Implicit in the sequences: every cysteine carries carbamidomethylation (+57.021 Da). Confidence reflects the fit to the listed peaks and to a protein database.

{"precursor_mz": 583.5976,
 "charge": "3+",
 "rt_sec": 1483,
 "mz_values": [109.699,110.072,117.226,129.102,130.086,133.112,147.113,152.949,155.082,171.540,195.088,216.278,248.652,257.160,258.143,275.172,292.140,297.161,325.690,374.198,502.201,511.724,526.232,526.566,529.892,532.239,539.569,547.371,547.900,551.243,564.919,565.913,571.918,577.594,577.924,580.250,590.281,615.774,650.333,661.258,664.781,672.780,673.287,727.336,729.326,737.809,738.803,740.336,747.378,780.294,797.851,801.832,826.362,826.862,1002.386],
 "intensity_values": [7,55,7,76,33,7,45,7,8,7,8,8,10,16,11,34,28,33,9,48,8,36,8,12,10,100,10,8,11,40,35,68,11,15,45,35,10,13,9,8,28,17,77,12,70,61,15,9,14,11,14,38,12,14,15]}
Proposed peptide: PGHLARDCDHADEQK, 0.99
Modifications: only the fixed ones; Formula: C70H109N25O26S; Theoretical neutral mass: 1747.7696 Da; Mass error: +0.8 ppm; Share of listed intensity explained: 76%; Backbone bonds with an ion: 11 of 14; Organism: Homo sapiens; Neutral mass: 1747.771 Da; Order not shown by the fragments: A5-D7, C8-D9
Ions assigned:
* 110.072 = immonium H
* 129.102 = y1-H2O
* 130.086 = y1-NH3
* 147.113 = y1
* 155.082 = b2
* 195.088 = internal GH
* 257.160 = y2-H2O
* 258.143 = y2-NH3
* 275.172 = y2
* 292.140 = b3
* 374.198 = b7²⁺
* 511.724 = b9²⁺
* 532.239 = y13³⁺
* 551.243 = y14³⁺
* 577.594 = precursor-H2O³⁺
* 577.924 = precursor-NH3³⁺
* 580.250 = b10²⁺
* 590.281 = y5
* 615.774 = b11²⁺
* 664.781 = b12-NH3²⁺
* 672.780 = y11²⁺
* 673.287 = b12²⁺
* 727.336 = y6
* 729.326 = y12²⁺
* 737.809 = b13²⁺
* 747.378 = b7
* 797.851 = y13²⁺
* 801.832 = b14²⁺
* 826.362 = y14²⁺
* 826.862 = y14²⁺ 13C
* 1002.386 = y8

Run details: This one is from Homo sapiens. Recorded for this sample: material: colorectal tissue, microdissected cells (FFPE); clinical group: adenoma. The peptides result from digestion with trypsin. The method of fragmentation was HCD.